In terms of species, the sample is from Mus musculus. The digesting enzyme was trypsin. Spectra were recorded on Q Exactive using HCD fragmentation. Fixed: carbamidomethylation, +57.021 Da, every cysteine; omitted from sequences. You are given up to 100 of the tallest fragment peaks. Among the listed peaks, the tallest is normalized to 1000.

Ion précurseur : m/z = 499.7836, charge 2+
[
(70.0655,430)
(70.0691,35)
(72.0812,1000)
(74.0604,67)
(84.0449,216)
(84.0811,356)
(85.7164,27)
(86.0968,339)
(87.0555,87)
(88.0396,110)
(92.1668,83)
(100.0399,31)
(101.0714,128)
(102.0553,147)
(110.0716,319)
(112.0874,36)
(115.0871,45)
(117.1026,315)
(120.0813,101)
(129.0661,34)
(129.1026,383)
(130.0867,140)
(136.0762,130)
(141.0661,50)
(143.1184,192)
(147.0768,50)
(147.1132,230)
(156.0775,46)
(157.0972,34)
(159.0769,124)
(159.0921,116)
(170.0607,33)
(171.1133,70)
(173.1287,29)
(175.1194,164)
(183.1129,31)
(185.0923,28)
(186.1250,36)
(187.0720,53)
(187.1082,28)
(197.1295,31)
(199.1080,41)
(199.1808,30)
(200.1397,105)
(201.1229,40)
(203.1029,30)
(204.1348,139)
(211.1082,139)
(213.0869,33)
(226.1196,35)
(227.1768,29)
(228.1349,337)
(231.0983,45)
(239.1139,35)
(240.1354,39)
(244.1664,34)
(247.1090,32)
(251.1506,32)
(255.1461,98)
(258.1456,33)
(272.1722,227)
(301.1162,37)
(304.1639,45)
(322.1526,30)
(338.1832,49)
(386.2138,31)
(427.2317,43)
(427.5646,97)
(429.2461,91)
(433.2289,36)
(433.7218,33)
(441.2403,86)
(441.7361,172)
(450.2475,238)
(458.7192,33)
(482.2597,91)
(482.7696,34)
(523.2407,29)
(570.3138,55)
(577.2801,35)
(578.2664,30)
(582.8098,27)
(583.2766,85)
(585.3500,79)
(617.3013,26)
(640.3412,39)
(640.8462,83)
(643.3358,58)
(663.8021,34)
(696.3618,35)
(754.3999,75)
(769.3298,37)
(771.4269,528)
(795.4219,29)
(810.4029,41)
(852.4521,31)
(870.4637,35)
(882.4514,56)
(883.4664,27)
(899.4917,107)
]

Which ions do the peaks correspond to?
| m/z | ion |
|---|---|
| 147.1132 | y_1 |
| 204.1348 | y_2 |
| 429.2461 | y_4 |
| 585.3500 | y_5 |
| 771.4269 | y_6 |
| 386.2138 | y_6(2+) |
| 899.4917 | y_7 |
| 450.2475 | y_7(2+) |
| 228.1349 | b_2 |
| 570.3138 | b_4 |
| 795.4219 | b_6 |
| 852.4521 | b_7 |
| 129.1026 | y_1-H2O |
| 130.0867 | y_1-NH3 |
| 186.1250 | y_2-H2O |
| 187.1082 | y_2-NH3 |
| 754.3999 | y_6-NH3 |
| 882.4514 | y_7-NH3 |
| 441.7361 | y_7-NH3(2+) |
| 211.1082 | b_2-NH3 |
| 200.1397 | a_2 |
| 226.1196 | int(PQ) |
| 70.0655 | immonium P |
| 72.0812 | immonium V |
| 84.0449 | immonium Q-NH3 |
| 84.0811 | immonium K-NH3 |
| 101.0714 | immonium Q |
| 112.0874 | immonium R-NH3 |
| 159.0921 | immonium W |

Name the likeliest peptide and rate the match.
{"VQWRPQGK": "almost certain"}

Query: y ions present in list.
y1, y2, y4, y5, y6 and y7.

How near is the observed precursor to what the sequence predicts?
Theoretical m/z = 499.7802, thus error = +6.9 ppm.